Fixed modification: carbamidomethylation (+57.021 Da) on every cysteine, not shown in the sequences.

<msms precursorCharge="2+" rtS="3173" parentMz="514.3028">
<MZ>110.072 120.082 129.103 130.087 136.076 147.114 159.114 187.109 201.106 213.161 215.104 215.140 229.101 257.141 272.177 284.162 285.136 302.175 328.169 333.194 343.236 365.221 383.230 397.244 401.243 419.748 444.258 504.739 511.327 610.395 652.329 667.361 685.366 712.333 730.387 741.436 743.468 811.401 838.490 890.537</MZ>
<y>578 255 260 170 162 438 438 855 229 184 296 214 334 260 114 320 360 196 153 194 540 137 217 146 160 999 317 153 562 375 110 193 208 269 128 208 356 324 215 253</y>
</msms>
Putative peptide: HFSISIPVK (almost certain)
Calculated monoisotopic mass: 1026.5862 Da
Error: +4.7 ppm
Intensity explained: 36%
Bonds covered: 5 of 8
From protein: Alpha-2-macroglobulin (A2M, P01023)
Species: Homo sapiens
Measured neutral mass: 1026.591 Da
Termini: one end was not made by the enzyme
Marked peaks:
110.07  immonium H
120.08  immonium F
129.10  y1-H2O
130.09  y1-NH3
147.11  y1
257.14  a2
272.18  y5^2
285.14  b2
343.24  y3
397.24  internal-SIPV
401.24  internal-SISI
667.36  b6-H2O
685.37  b6
743.47  y7
890.54  y8

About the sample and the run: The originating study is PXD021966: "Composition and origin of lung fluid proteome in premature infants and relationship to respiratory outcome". Organism(s): Homo sapiens. Global proteomics of tracheal aspirate and plasma from intubated extremely premature infants with lung injury, to find the composition and origin of lung fluid proteins and candidate biomarkers of later respiratory outcome. This deposit contains tracheal aspirate and plasma runs from different infants. The sample: material: tracheal aspirate; clinical group: intubated premature infant with lung injury. The protease here was trypsin. Instrument used: Q Exactive. Fragmentation used: HCD.